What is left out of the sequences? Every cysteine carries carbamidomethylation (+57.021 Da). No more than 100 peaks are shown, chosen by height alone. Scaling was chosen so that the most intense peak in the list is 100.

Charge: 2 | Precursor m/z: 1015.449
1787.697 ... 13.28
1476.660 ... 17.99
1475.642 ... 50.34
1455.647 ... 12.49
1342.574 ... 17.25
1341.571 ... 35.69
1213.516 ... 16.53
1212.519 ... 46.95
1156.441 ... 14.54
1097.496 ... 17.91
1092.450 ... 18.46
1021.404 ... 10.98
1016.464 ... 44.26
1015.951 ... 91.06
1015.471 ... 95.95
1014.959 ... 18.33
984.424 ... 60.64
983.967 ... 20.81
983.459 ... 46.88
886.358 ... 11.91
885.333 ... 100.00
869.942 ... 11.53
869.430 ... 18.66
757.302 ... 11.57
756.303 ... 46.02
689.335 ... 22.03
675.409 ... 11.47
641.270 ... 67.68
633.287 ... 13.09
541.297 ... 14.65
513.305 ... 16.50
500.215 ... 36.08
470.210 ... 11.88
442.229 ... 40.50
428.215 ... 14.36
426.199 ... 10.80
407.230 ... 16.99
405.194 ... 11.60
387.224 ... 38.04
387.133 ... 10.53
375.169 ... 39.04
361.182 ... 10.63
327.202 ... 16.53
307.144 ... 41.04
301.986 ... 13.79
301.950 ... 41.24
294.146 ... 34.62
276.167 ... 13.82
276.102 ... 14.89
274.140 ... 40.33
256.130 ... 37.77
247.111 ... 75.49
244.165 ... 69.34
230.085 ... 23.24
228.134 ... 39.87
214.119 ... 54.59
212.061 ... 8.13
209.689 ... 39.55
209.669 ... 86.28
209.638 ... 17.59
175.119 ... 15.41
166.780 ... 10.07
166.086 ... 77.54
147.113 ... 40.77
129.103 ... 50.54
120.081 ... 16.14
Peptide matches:
* VM[+15.9949]QSNLEDLVEDGNYCK (99%)
Mods: oxidation on M2
Share of listed intensity explained: 33%
Bond coverage: 12 of 16
Annotation: 129.103 y(1)-H2O, 147.113 y(1), 247.111 b(2), 307.144 y(2), 375.169 b(3), 470.210 y(3), 641.270 y(5), 689.335 b(6), 756.303 y(6), 757.302 y(6)+i, 885.333 y(7), 984.424 y(8), 1097.496 y(9), 1212.519 y(10), 1213.516 y(10)+i, 1341.571 y(11), 1342.574 y(11)+i

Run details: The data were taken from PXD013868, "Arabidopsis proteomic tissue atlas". This sample is of Arabidopsis thaliana origin. Proteins were digested with trypsin. The measurements used Q Exactive HF as the mass spectrometer and HCD for fragmentation.